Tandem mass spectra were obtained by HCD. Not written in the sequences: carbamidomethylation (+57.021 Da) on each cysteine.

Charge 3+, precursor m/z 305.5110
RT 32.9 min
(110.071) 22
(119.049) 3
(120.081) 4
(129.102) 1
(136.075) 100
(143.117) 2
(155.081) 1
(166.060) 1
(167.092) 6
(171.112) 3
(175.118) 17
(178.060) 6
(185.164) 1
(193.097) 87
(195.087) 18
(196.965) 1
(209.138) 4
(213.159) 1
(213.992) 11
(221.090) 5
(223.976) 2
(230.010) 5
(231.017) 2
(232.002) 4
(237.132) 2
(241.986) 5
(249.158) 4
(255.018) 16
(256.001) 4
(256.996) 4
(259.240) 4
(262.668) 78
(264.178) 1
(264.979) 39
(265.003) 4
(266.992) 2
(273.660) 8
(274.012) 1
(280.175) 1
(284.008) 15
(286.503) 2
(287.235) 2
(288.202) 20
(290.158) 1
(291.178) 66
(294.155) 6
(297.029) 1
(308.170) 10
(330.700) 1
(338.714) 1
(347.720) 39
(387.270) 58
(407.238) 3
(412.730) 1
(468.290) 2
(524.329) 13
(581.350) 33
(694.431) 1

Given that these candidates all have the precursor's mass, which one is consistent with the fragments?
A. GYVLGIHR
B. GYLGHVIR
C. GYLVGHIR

B: GYLGHVIR. Tally of matched b and y ions: 4 for A, 10 for B and 7 for C.

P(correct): 99%
Ion assignments: immonium H = 110.071; immonium Y = 136.075; internal LG-CO = 143.117; internal GH-CO = 167.092; internal LG = 171.112; y1+ = 175.118; internal VI-CO = 185.164; a2+ = 193.097; internal GH = 195.087; internal HV-CO = 209.138; internal VI = 213.159; b2+ = 221.090; internal HV = 237.132; y4++ = 262.668; y7+++ = 286.503; y2+ = 288.202; y5++ = 291.178; internal GHV = 294.155; internal LGH = 308.170; y6++ = 347.720; y3+ = 387.270; internal LGHV = 407.238; y4+ = 524.329; y5+ = 581.350; y6+ = 694.431